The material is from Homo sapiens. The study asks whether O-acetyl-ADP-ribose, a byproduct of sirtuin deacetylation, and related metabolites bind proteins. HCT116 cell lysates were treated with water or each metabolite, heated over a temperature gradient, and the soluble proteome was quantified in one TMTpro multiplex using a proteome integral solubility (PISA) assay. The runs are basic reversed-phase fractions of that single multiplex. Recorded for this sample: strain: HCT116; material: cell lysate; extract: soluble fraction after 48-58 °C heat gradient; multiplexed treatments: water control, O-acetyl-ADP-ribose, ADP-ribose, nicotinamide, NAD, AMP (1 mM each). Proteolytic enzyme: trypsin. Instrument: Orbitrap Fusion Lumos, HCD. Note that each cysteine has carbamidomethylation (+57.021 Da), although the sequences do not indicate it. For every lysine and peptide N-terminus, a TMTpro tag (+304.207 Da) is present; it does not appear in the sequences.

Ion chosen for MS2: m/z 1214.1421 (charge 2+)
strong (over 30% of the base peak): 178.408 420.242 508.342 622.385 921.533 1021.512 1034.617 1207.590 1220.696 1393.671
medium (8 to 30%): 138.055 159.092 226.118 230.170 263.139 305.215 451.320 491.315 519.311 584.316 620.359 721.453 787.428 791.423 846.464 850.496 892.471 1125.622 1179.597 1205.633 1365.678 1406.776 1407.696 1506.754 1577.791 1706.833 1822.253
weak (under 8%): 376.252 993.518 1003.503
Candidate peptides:
1. DVTGNTEWWLAEVNGK	99%
Mods: only the fixed ones
Molecular formula: C97[13C]14H169N23[15N]4O33
Mass error: -1.3 ppm
Share of listed intensity explained: 77%
Cleavages seen: 14 of 15
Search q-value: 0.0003
Precursor neutral mass: 2426.270 Da
Residues whose order the peaks leave open: G4-N5
Assigned peaks:
451.320,y1
508.342,y2
622.385,y3
721.453,y4
850.496,y5
921.533,y6
1034.617,y7
1220.696,y8
1406.776,y9
420.242,b1
519.311,b2
620.359,b3
791.423,b5
892.471,b6
1021.512,b7
1207.590,b8
1393.671,b9
1506.754,b10
1577.791,b11
1706.833,b12
1003.503,b7-H2O
491.315,a2
993.518,a7
1179.597,a8
1365.678,a9
1205.633,precursor-NH3(2+)
159.092,Imm-W
305.215,whole tag